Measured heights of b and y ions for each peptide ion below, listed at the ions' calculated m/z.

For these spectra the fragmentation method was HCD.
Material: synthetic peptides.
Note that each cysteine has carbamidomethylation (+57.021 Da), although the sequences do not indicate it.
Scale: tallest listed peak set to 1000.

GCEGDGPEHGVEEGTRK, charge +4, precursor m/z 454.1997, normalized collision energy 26
1) 218.0594;788 b2
2) 231.1452;151 y4^2
3) 295.6665;182 y5^2
4) 338.1772;61 y9^3
5) 347.1020;121 b3
6) 360.1878;121 y6^2
7) 404.2616;61 y3
8) 413.5423;151 y11^3
9) 432.5495;1000 y12^3
10) 438.2327;182 y8^2
11) 461.2831;333 y4
12) 470.8918;273 y13^3
13) 489.8989;939 y14^3
14) 506.7621;333 y9^2
15) 519.1504;61 b5
16) 532.9131;333 y15^3
17) 571.2834;121 y10^2
18) 590.3256;333 y5
19) 619.8098;333 y11^2
20) 648.3206;636 y12^2
21) 705.8340;212 y13^2
22) 719.3682;242 y6
23) 734.3448;151 y14^2
24) 875.4581;61 y8

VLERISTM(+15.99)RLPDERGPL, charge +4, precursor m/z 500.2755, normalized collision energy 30
1) 132.1019;30 y1
2) 213.1598;40 b2
3) 229.1547;10 y2
4) 552.9665;50 y14^3
5) 571.3198;70 y5
6) 590.6490;30 b15^3
7) 595.9807;810 y15^3
8) 600.3137;20 y10^2
9) 633.6754;1000 y16^3
10) 650.8375;20 y11^2
11) 694.3536;20 y12^2
12) 783.3995;30 y7

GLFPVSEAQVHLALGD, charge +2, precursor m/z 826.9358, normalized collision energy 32
1) 134.0448;20 y1
2) 171.1128;280 b2
3) 191.0663;80 y2
4) 304.1503;160 y3
5) 318.1812;240 b3
6) 375.1874;60 y4
7) 415.2340;120 b4
8) 488.2715;50 y5
9) 514.3024;50 b5
10) 601.3344;20 b6
11) 625.3304;410 y6
12) 668.3488;1000 y13^2
13) 675.3643;40 b13^2
14) 724.3988;120 y7
15) 741.8830;300 y14^2
16) 852.4574;80 y8
17) 923.4945;210 y9
18) 1052.5371;130 y10
19) 1139.5691;720 y11
20) 1238.6376;190 y12
21) 1278.6841;20 b12
22) 1335.6903;670 y13
23) 1349.7212;40 b13

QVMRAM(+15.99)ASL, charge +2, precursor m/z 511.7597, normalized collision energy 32
1) 132.1019;630 y1
2) 219.1339;780 y2
3) 228.1343;170 b2
4) 290.1711;60 y3
5) 359.1747;120 b3
6) 367.1778;50 b6^2
7) 437.2065;520 y4
8) 446.2124;230 b8^2
9) 515.2759;80 b4
10) 586.3130;60 b5
11) 733.3484;150 b6
12) 795.3851;1000 y7
13) 804.3855;240 b7
14) 891.4175;180 b8
15) 894.4536;150 y8

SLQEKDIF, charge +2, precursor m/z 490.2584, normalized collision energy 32
1) 166.0863;1000 y1
2) 201.1234;490 b2
3) 279.1703;30 y2
4) 293.6634;30 b5^2
5) 329.1819;120 b3
6) 390.2003;20 y6^2
7) 522.2922;260 y4
8) 586.3195;180 b5
9) 651.3348;180 y5
10) 701.3464;670 b6
11) 779.3934;250 y6
12) 814.4305;180 b7

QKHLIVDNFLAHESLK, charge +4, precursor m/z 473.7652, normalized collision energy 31
1) 147.1128;310 y1
2) 254.1555;30 b4^2
3) 257.1608;30 b2
4) 260.1969;80 y2
5) 307.1689;230 y5^2
6) 342.6874;160 y6^2
7) 347.2289;180 y3
8) 394.2197;120 b3
9) 399.2294;100 y7^2
10) 424.8909;20 y11^3
11) 472.7636;160 y8^2
12) 474.7667;60 b8^2
13) 476.2715;330 y4
14) 507.3038;180 b4
15) 529.7851;200 y9^2
16) 548.3009;50 b9^2
17) 587.2986;460 y10^2
18) 613.3304;500 y5
19) 620.3879;70 b5
20) 636.8328;350 y11^2
21) 684.3675;1000 y6
22) 693.3748;60 y12^2
23) 797.4516;480 y7
24) 818.4463;50 y14^2
25) 944.5200;150 y8
26) 948.5261;20 b8
27) 1058.5629;90 y9
28) 1173.5898;90 y10

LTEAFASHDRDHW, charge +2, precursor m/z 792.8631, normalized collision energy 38
1) 205.0972;97 y1
2) 215.1390;791 b2
3) 342.1561;484 y2
4) 344.1816;436 b3
5) 415.2187;306 b4
6) 433.1886;97 y6^2
7) 457.1830;113 y3
8) 476.7047;129 y7^2
9) 512.2232;145 y8^2
10) 562.2871;32 b5
11) 585.7574;129 y9^2
12) 613.2841;807 y4
13) 621.2759;113 y10^2
14) 685.7972;48 y11^2
15) 690.8182;32 b12^2
16) 728.3110;419 y5
17) 736.3211;81 y12^2
18) 865.3700;500 y6
19) 952.4020;936 y7
20) 972.4421;32 b9
21) 1023.4391;1000 y8
22) 1128.5432;48 b10
23) 1170.5076;629 y9
24) 1241.5447;403 y10
25) 1243.5702;145 b11
26) 1370.5873;258 y11
27) 1380.6292;32 b12
28) 1471.6349;48 y12

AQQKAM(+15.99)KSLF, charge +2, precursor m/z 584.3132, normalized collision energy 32
1) 166.0863;288 y1
2) 200.1030;1000 b2
3) 279.1703;274 y2
4) 328.1616;219 b3
5) 401.7156;82 b7^2
6) 445.2317;356 b8^2
7) 456.2565;68 b4
8) 484.7653;137 y8^2
9) 494.2973;137 y4
10) 501.7737;384 b9^2
11) 527.2936;137 b5
12) 548.7946;41 y9^2
13) 641.3327;82 y5
14) 674.3290;192 b6
15) 712.3698;247 y6
16) 802.4240;137 b7
17) 840.4648;288 y7
18) 889.4560;96 b8
19) 968.5234;274 y8

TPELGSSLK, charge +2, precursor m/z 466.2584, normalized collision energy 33
1) 147.1128;290 y1
2) 199.1077;310 b2
3) 260.1969;90 y2
4) 328.1503;120 b3
5) 347.2289;70 y3
6) 415.7346;1000 y8^2
7) 434.2609;60 y4
8) 441.2344;30 b4
9) 491.2824;410 y5
10) 498.2558;10 b5
11) 604.3665;600 y6
12) 672.3199;20 b7
13) 733.4091;600 y7
14) 830.4618;180 y8

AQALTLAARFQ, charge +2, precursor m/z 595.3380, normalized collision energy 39
1) 147.0764;60 y1
2) 200.1030;1000 b2
3) 271.1401;590 b3
4) 294.1448;120 y2
5) 384.2242;20 b4
6) 450.2459;70 y3
7) 521.2831;160 y4
8) 592.3202;320 y5
9) 705.4042;240 y6
10) 806.4519;430 y7
11) 919.5359;190 y8
12) 990.5731;290 y9